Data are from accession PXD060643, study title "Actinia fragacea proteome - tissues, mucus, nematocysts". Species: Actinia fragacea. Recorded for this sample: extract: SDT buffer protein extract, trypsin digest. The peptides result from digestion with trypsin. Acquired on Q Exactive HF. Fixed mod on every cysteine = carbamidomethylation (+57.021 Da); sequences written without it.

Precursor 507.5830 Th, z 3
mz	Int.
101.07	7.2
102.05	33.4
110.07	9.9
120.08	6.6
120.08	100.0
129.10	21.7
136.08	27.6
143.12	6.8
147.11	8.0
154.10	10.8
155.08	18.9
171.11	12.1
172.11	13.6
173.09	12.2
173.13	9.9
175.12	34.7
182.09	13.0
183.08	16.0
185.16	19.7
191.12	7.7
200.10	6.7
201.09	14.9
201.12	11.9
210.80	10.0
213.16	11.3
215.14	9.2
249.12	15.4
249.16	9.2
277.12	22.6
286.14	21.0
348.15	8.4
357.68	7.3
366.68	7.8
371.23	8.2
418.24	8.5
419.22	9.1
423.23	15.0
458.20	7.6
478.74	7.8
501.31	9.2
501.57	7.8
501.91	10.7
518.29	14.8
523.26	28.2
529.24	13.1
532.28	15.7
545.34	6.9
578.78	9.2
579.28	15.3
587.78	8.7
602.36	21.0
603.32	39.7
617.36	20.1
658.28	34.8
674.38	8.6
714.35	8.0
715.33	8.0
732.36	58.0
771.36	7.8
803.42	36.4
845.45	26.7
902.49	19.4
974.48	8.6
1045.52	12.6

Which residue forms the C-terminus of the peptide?
R, that is, arginine.

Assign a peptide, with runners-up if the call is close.
#1 QAFEAEIEANKDR, 0.99

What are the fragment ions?
y1	175.12
y3	418.24
y4	532.28
y5	603.32
y6	732.36
y6 2+	366.68
y7	845.45
y7 2+	423.23
y8	974.48
y9	1045.52
y9 2+	523.26
y10 2+	587.78
b2	200.10
y6-H2O	714.35
y6-NH3	715.33
y6-H2O 2+	357.68
y8-H2O 2+	478.74
y10-H2O 2+	578.78
b2-H2O	182.09
b2-NH3	183.08
b4-H2O	458.20
b5-H2O	529.24
b6-H2O	658.28
b7-H2O	771.36
a1	101.07
a2	172.11
precursor-H2O 3+	501.57
internal EA-CO	173.09
internal EA	201.09
internal FE-CO	249.12
internal FE	277.12
internal AFE	348.15
imm(E)	102.05
imm(F)	120.08
precursor-H2O 3+ isotope	501.91

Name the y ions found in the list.
y1, y3, y4, y5, y6, y7, y8, y9 and y10.

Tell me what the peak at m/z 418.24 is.
Peak at m/z 418.24, assigned y3: the last 3 residues (KDR), charge 1+.